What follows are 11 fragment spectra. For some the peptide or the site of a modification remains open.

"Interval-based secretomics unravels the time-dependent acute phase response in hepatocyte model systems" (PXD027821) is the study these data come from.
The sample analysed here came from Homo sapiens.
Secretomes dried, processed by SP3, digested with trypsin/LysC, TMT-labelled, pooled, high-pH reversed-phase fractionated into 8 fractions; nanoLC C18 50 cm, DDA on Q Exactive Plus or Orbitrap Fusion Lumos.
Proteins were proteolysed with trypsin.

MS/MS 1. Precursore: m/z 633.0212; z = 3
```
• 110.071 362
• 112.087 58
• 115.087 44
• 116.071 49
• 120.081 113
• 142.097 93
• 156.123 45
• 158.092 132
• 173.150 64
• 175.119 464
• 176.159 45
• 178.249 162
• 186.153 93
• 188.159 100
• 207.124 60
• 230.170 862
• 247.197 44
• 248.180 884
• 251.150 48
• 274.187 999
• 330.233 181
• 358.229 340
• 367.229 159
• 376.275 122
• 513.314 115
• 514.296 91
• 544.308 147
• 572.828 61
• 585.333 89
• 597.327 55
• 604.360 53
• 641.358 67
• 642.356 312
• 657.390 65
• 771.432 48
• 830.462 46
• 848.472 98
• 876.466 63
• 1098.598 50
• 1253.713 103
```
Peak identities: 376.275 y1 +K(tmt) | 367.229 b1 +(tmt)-H | 514.296 b2 +F | 585.333 b3 +A | 642.356 b4 +G | 876.466 b6 +PH | 597.327 b9++ +FVA | 848.472 a6 | 110.071 H immonium | 120.081 F immonium | 230.170 cleaved tag
Possible sequences:
#1 (tmt)-HFAGPHFVAVNN(deam)K(tmt) 0.55
#2 (tmt)-HFAGPHFVAVN(deam)NK(tmt) 0.30
#3 (tmt)-HFAGPHFVAVNNK(tmt) isolated at M+1 0.05
A deamidated peptide is hard to tell from a heavier isotope of the unmodified one.

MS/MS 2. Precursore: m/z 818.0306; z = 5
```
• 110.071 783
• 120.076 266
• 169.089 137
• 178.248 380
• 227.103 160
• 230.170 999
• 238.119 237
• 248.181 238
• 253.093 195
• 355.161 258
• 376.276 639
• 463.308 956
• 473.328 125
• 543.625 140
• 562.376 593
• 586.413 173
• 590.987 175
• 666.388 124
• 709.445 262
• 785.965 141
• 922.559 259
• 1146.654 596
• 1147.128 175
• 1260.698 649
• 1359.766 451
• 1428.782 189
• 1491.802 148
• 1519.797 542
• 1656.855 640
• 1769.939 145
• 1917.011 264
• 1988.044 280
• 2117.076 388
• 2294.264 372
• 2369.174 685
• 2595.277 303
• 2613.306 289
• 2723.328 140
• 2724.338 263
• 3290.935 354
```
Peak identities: 376.276 y1 +K(tmt) | 463.308 y2 +S | 562.376 y3 +V | 709.445 y4 +F | 922.559 y6 +VN | 1146.654 b7 | 1260.698 b8 +N | 1359.766 b9 +V | 1519.797 b10 +C(cam) | 1656.855 b11 +H | 1769.939 b12 +L | 1917.011 b13 +F | 1988.044 b14 +A | 2117.076 b15 +E | 2369.174 b17 +HD | 2595.277 b19 +PE | 2723.328 b20 +Q | 1491.802 a10 | 227.103 int. PE | 253.093 int. HD | 355.161 int. PEQ | 110.071 H immonium | 230.170 cleaved tag | 2724.338 b20 M+1
Possible sequences:
#1 (tmt)-K(tmt)QGSATDNVC(cam)HLFAEHDPEQPASAIVNFVSK(tmt) isolated at M+2 0.99
Modifications: a TMT 6/10/11-plex tag on the N-terminus, a TMT 6/10/11-plex tag on K1, carbamidomethylation on C10 and a TMT 6/10/11-plex tag on K31
Elemental formula: C171[13C]12H286N45[15N]3O55S

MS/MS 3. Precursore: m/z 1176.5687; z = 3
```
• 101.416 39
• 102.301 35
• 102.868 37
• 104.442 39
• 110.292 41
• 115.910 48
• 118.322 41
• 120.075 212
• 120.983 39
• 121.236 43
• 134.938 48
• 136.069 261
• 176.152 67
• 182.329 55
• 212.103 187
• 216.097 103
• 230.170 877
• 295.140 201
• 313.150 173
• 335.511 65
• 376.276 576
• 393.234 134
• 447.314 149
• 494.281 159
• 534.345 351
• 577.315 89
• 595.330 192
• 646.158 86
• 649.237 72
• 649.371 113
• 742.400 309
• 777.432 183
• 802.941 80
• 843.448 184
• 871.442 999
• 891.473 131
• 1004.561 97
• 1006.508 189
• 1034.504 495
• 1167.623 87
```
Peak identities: 376.276 y1 +K(tmt) | 447.314 y2 +A | 534.345 y3 +S | 649.371 y4 +D | 777.432 y6 +GA | 891.473 y7 +N | 1004.561 y8 +L | 1167.623 y9 +Y | 393.234 b1 +(tmt)-Y | 494.281 b2 +T | 595.330 b3 +T | 742.400 b4 +F | 871.442 b5 +E | 1034.504 b6 +Y | 577.315 b3-H2O | 843.448 a5 | 1006.508 a6 | 212.103 int. PN | 216.097 int. NT | 295.140 int. PNT-H2O | 313.150 int. PNT | 230.170 cleaved tag
Possible sequences:
#1 (tmt)-YTTFEYPNTISFSC(cam)NTGFYLNGADSAK(tmt) isolated at M+1 0.98
Modifications: a TMT 6/10/11-plex tag on the N-terminus, carbamidomethylation on C14 and a TMT 6/10/11-plex tag on K27
Elemental formula: C154[13C]8H234N34[15N]2O50S
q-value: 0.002

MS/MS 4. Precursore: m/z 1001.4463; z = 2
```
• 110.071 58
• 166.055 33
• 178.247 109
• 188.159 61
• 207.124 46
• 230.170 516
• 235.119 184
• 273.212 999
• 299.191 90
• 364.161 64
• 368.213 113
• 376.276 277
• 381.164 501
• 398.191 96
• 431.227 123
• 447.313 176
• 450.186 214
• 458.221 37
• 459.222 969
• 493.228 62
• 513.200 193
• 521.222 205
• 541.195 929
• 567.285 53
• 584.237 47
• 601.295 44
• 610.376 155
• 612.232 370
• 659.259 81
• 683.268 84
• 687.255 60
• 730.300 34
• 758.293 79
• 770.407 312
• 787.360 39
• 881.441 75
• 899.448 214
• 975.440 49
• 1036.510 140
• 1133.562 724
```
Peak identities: 376.276 y1 +K(tmt) | 447.313 y2 +A | 610.376 y3 +Y | 770.407 y4 +C(cam) | 899.448 y5 +E | 1036.510 y6 +H | 1133.562 y7 +P | 567.285 y7++ | 381.164 b1 +(tmt)-C(triox) | 541.195 b2 +C(cam) | 612.232 b3 +A | 683.268 b4 +A | 881.441 y5-H2O | 513.200 a2 | 584.237 a3 | 207.124 int. PH-CO | 235.119 int. PH | 364.161 int. PHE | 687.255 int. PHEC(cam)Y | 758.293 int. PHEC(cam)YA | 110.071 H immonium | 230.170 cleaved tag
Possible sequences:
#1 (tmt)-C(triox)C(cam)AAADPHEC(cam)YAK(tmt) 0.90
Modifications: a TMT 6/10/11-plex tag on the N-terminus, trioxidation on C1, carbamidomethylation on C2, carbamidomethylation on C10 and a TMT 6/10/11-plex tag on K13
Elemental formula: C76[13C]8H130N20[15N]2O28S3

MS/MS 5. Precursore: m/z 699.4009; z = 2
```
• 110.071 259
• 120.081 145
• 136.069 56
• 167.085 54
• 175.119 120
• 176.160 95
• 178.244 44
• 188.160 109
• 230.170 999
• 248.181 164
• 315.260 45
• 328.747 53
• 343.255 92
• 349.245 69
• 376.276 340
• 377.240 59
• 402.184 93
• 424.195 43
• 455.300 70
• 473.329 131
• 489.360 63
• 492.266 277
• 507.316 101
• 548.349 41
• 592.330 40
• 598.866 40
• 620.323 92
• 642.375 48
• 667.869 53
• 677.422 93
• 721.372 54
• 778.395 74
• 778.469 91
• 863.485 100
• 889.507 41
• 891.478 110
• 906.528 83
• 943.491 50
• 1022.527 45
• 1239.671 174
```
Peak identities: 376.276 y1 +K(tmt) | 507.316 y2 +M | 677.422 y4 +GL | 778.469 y5 +T | 906.528 y6 +Q | 377.240 b1 +(tmt)-F | 492.266 b2 +D | 620.323 b3 +Q | 721.372 b4 +T | 778.395 b5 +G | 891.478 b6 +L | 1022.527 b7 +M | 889.507 y6-NH3 | 349.245 a1 | 592.330 a3 | 863.485 a6 | 120.081 F immonium | 230.170 cleaved tag
Possible sequences:
#1 (tmt)-FDQTGLMK(tmt) 0.90
Modifications: a TMT 6/10/11-plex tag on the N-terminus and a TMT 6/10/11-plex tag on K8
Elemental formula: C57[13C]8H106N12[15N]2O17S
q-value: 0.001

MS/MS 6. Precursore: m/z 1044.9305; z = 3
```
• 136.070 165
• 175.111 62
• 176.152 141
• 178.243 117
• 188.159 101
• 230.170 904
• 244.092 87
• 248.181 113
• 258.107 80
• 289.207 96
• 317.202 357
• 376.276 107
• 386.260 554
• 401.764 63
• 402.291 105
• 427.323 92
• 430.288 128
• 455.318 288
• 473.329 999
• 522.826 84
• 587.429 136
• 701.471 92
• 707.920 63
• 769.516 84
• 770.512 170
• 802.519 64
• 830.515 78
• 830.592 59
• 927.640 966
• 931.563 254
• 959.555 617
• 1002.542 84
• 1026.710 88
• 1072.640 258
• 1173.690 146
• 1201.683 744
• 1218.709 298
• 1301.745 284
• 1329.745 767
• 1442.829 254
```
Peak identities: 376.276 y1 +K(tmt) | 473.329 y2 +P | 830.592 y3 +K(tmt) | 927.640 y4 +P | 1026.710 y5 +V | 587.429 b1 +(tmt)-K(tmt) | 701.471 b2 +N | 830.515 b3 +E | 959.555 b4 +E | 1072.640 b5 +L | 1201.683 b6 +E | 1329.745 b7 +Q | 1442.829 b8 +L | 455.318 y2-H2O | 802.519 a3 | 931.563 a4 | 1173.690 a6 | 1301.745 a7 | 244.092 int. NE | 258.107 int. EQ | 230.170 cleaved tag
Possible sequences:
#1 (tmt)-K(tmt)NEELEQLYQDQEVPK(tmt)PK(tmt) isolated at M+1 0.99
Modifications: a TMT 6/10/11-plex tag on the N-terminus, a TMT 6/10/11-plex tag on K1, a TMT 6/10/11-plex tag on K16 and a TMT 6/10/11-plex tag on K18
Elemental formula: C129[13C]16H235N29[15N]4O42
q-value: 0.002

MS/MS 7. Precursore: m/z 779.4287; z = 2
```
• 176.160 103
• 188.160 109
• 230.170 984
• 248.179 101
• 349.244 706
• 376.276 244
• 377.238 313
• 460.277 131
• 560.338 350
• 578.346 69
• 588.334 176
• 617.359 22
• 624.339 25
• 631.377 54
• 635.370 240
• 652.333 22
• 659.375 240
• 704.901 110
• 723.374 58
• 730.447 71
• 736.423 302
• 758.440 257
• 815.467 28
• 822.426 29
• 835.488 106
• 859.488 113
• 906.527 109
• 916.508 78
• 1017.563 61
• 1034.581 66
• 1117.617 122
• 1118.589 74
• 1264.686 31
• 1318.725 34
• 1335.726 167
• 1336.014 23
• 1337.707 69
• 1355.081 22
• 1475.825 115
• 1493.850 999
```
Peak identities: 376.276 y1 +K(tmt) | 578.346 y2 +W(ox) | 635.370 y3 +G | 736.423 y4 +T | 835.488 y5 +V | 906.527 y6 +A | 1034.581 y7 +Q | 377.238 b1 +(tmt)-F | 652.333 b3 +M(ox)Q | 723.374 b4 +A | 822.426 b5 +V | 560.338 y2-H2O | 617.359 y3-H2O | 1017.563 y7-NH3 | 1117.617 y8-CH4SO | 460.277 b2-CH4SO | 588.334 b3-CH4SO | 659.375 b4-CH4SO | 758.440 b5-CH4SO | 859.488 b6-CH4SO | 916.508 b7-CH4SO | 1118.589 b8-CH4SO | 349.244 a1 | 624.339 a3 | 230.170 cleaved tag
Possible sequences:
#1 (tmt)-FM(ox)QAVTGW(ox)K(tmt) 0.90
Modifications: a TMT 6/10/11-plex tag on the N-terminus, oxidation on M2, oxidation on W8 and a TMT 6/10/11-plex tag on K9
Elemental formula: C66[13C]8H114N14[15N]2O18S
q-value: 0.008

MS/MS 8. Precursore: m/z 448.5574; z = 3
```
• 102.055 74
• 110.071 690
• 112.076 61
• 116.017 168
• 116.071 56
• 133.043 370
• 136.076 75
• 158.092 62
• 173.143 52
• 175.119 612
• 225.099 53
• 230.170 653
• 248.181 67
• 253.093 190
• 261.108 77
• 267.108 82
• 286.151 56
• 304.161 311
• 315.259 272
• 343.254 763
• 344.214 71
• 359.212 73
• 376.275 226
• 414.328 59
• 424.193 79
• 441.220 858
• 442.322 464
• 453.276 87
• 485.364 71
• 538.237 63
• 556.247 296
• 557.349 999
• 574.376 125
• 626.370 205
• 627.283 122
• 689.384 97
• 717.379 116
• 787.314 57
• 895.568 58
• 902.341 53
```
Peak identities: 175.119 y1 +R | 304.161 y2 +E | 441.220 y3 +H | 556.247 y4 +D | 627.283 y5 +A | 787.314 y6 +C(cam) | 902.341 y7 +D | 343.254 b1 +(tmt)-L | 442.322 b2 +V | 557.349 b3 +D | 717.379 b4 +C(cam) | 158.092 y1-NH3 | 286.151 y2-H2O | 424.193 y3-NH3 | 538.237 y4-H2O | 315.259 a1 | 414.328 a2 | 689.384 a4 | 225.099 int. DH-CO | 253.093 int. DH | 267.108 int. HE | 102.055 E immonium | 110.071 H immonium | 133.043 C(cam) immonium | 230.170 cleaved tag
Possible sequences:
#1 (tmt)-LVDC(cam)ADHER 0.99
Modifications: a TMT 6/10/11-plex tag on the N-terminus and carbamidomethylation on C4
Elemental formula: C52[13C]4H91N16[15N]O19S
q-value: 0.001

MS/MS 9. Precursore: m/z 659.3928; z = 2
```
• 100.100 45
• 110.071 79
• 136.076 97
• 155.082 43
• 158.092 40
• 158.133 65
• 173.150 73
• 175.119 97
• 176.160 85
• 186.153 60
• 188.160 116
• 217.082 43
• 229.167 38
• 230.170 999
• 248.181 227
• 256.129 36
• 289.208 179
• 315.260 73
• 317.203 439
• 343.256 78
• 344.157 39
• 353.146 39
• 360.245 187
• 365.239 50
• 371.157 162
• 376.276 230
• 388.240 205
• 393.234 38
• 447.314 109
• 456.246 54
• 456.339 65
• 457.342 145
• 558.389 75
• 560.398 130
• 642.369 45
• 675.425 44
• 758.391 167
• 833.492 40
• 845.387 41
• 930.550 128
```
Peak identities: 376.276 y1 +K(tmt) | 447.314 y2 +A | 560.398 y3 +L | 675.425 y4 +D | 833.492 y6 +GT | 930.550 y7 +P | 317.203 b1 +(tmt)-S | 388.240 b2 +A | 758.391 b6 | 289.208 a1 | 360.245 a2 | 256.129 int. PGT | 371.157 int. PGTD | 230.170 cleaved tag
Possible sequences:
#1 (tmt)-SAPGTDLAK(tmt) 0.99
Modifications: a TMT 6/10/11-plex tag on the N-terminus and a TMT 6/10/11-plex tag on K9
Elemental formula: C52[13C]8H102N12[15N]2O18
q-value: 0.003

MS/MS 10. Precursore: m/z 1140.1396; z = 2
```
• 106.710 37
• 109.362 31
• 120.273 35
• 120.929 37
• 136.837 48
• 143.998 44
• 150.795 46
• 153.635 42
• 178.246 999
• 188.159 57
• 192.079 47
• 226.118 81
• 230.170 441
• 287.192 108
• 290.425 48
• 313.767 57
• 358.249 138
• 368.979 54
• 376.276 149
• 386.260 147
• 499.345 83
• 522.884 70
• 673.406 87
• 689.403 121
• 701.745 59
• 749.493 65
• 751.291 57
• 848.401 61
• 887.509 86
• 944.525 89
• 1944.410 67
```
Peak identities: 376.276 y1 +K(tmt) | 689.403 y4 +PSE | 287.192 b1 +(tmt)-G | 386.260 b2 +V | 499.345 b3 +I | 673.406 b5 +SS | 887.509 b7 +VD | 944.525 b8 +G | 230.170 cleaved tag
Possible sequences:
#1 (tmt)-GVISSVDGISLQGFPSEK(tmt) isolated at M+1 0.90
Modifications: a TMT 6/10/11-plex tag on the N-terminus and a TMT 6/10/11-plex tag on K18
Elemental formula: C96[13C]8H170N22[15N]2O32
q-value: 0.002

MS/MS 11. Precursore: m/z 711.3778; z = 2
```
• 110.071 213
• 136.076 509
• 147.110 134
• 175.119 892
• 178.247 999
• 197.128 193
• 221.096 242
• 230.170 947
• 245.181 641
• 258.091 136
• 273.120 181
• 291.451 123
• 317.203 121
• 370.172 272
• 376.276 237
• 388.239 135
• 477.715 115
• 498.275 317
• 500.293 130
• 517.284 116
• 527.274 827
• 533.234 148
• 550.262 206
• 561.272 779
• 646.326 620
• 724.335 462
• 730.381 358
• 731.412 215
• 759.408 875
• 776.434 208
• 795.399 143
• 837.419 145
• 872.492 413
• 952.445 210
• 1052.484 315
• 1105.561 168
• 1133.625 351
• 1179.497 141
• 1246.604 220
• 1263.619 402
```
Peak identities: 175.119 y1 +R | 550.262 y4 +YPD | 776.434 y6 +LI | 1105.561 y9 +AEE | 317.203 b1 +(tmt)-S | 388.239 b2 +A | 517.284 b3 +E | 646.326 b4 +E | 759.408 b5 +L | 872.492 b6 +I | 273.120 y2-NH3 | 370.172 y3-NH3 | 533.234 y4-NH3 | 731.412 a5 | 136.076 Y immonium | 230.170 cleaved tag
Possible sequences:
#1 (tmt)-SAEELIYPDR 0.99
Modifications: a TMT 6/10/11-plex tag on the N-terminus
Elemental formula: C60[13C]4H101N14[15N]O21
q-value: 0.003